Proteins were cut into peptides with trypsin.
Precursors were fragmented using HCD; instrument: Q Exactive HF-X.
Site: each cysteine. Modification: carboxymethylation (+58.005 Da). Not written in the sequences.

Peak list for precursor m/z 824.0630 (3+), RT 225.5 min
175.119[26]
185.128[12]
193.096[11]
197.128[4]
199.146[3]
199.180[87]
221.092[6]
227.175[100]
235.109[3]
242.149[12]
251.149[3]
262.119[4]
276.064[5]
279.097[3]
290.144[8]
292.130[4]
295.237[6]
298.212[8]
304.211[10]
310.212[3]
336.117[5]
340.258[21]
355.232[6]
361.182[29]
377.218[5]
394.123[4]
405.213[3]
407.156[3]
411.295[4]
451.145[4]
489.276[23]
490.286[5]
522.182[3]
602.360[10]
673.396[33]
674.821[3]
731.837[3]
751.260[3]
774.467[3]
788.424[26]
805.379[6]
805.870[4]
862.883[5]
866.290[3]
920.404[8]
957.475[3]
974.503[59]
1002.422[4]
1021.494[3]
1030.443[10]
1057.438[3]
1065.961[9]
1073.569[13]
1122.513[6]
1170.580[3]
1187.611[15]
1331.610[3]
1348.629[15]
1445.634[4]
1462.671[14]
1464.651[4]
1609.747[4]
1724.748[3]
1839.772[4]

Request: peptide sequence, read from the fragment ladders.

Taking the precursor at m/z 824.0630 with its charge of 3+, we get a neutral mass of 2469.167 Da.

y series, reading in from the C-terminus, initial value water plus a proton (19.018):
y1 175.119: +156.101 = R
y2 290.144: +115.025 = D
y3 361.182: +71.038 = A
y4 489.276: +128.094 = K
y5 602.360: +113.084 = L/I
y6 673.396: +71.036 = A
y7 788.424: +115.028 = D
y8 974.503: +186.079 = W
y9 1073.569: +99.066 = V
y10 1187.611: +114.042 = N
y11 1348.629: +161.018 = C(+58.01)
y12 1462.671: +114.042 = N
y13 1609.747: +147.076 = F
Last y ion to whole peptide (MH+): 860.43 = an unread stretch

b series, read from the N-terminus, beginning at a proton (1.007):
b2 227.175: +226.168 = tentatively L/I + L/I
b3 340.258: +113.083 = L/I
b4 411.295: +71.037 = A

From b 411.295, y 1609.747 and the neutral mass: 450.14 = an unread stretch

So far the sequence reads <226.168>LA<450.14>FNCNVWDALKADR, with masses in place of the unread parts. I and L are not distinguished.

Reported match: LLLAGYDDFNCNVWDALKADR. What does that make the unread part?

Gap 226.168 -> LL (226.168)
Gap 450.14 -> GYDD (450.139)
Peptide mass: 2469.163 Da (calculated).

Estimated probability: 0.99
Annotation: 227.175 -> b2; 199.180 -> a2; 974.503 -> y8; 673.396 -> y6; 361.182 -> y3; 788.424 -> y7; 175.119 -> y1; 489.276 -> y4; 340.258 -> b3; 1187.611 -> y10; 1348.629 -> y11; 1462.671 -> y12; 1073.569 -> y9; 242.149 -> internal-LAG; 185.128 -> internal-LA; 193.096 -> internal-GY-CO; 1030.443 -> y17 2+; 602.360 -> y5; 1065.961 -> y18 2+; 298.212 -> internal-LLA; 290.144 -> y2; 920.404 -> y15 2+; 1122.513 -> y19 2+; 221.092 -> internal-GY; 355.232 -> internal-LLAG; 805.379 -> y13 2+; 276.064 -> internal-NC; 862.883 -> y14 2+; 336.117 -> internal-GYD; 1609.747 -> y13; 411.295 -> b4; 394.123 -> internal-YDD; 1445.634 -> y12-NH3; 262.119 -> internal-FN; 1839.772 -> y15; 451.145 -> internal-GYDD; 292.130 -> internal-AGY; 407.156 -> internal-AGYD; 279.097 -> internal-YD; 1170.580 -> y10-NH3; 405.213 -> internal-LAGY; 731.837 -> y12 2+; 957.475 -> y8-NH3; 1724.748 -> y14; 1057.438 -> y18-NH3 2+; 1331.610 -> y11-NH3; 674.821 -> y11 2+